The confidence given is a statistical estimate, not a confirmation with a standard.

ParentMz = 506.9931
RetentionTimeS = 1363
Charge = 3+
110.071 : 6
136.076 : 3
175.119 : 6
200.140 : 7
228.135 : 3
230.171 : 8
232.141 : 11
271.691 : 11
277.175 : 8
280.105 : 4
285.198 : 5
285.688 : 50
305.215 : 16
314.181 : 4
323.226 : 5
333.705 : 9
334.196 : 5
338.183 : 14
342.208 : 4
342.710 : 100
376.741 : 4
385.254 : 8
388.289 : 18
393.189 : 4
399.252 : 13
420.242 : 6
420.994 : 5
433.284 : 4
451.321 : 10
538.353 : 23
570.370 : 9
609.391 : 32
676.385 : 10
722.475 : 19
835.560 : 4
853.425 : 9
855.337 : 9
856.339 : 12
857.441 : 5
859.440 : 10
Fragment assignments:
* 110.071 = immonium H
* 200.140 = int. NL-28
* 228.135 = int. NL
* 277.175 = b2-17^2+
* 285.688 = b2^2+
* 305.215 = intact tag
* 333.705 = b3-18^2+
* 334.196 = b3-17^2+
* 342.710 = b3^2+
* 399.252 = b4^2+
* 451.321 = y1
* 538.353 = y2
* 570.370 = b2
* 609.391 = y3
* 722.475 = y4
* 835.560 = y5
Top candidate: (tmtpro)-KHNLLASK(tmtpro), probability 70% or K(tmtpro)HNLLASK(tmtpro), probability 20%
The peaks do not settle the modification site.
Organism: Mus musculus
Precursor neutral mass: 1517.957 Da

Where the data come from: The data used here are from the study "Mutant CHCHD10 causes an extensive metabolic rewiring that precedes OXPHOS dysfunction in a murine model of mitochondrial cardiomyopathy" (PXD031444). In terms of species, the sample is from Mus musculus. Recorded for this sample: material: heart. Digestion was done with trypsin. Spectra were acquired by HCD fragmentation; the instrument was Orbitrap Fusion Lumos.